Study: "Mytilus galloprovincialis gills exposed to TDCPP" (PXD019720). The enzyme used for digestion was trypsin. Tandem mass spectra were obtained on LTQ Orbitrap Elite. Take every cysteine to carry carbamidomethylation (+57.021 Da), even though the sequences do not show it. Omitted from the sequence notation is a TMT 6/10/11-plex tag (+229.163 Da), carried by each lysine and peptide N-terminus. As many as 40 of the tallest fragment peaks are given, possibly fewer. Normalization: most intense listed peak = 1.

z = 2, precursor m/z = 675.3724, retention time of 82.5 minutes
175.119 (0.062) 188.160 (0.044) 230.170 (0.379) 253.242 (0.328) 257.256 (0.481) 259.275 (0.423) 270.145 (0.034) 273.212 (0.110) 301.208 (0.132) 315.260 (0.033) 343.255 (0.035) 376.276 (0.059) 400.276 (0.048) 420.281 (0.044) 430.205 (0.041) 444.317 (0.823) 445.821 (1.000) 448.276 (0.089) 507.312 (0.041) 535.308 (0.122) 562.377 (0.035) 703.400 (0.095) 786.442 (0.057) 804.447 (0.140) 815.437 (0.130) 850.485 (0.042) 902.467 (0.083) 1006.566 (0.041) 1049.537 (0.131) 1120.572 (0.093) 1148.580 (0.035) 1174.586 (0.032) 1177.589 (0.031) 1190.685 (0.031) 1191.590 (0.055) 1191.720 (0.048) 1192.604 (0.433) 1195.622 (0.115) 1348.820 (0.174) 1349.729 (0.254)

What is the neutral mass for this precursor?
1348.730 Da, which is the difference m/z − 1.00728 multiplied by 2.

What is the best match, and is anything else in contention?
- AFSPATVNTGR [0.99]

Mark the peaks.
175.12 → y1
815.44 → y8
902.47 → y9
1049.54 → y10
301.21 → b1
448.28 → b2
535.31 → b3
703.40 → b5
804.45 → b6
430.21 → y4-NH3
786.44 → b6-H2O
273.21 → a1
420.28 → a2
507.31 → a3
270.15 → int. PAT
230.17 → cleaved tag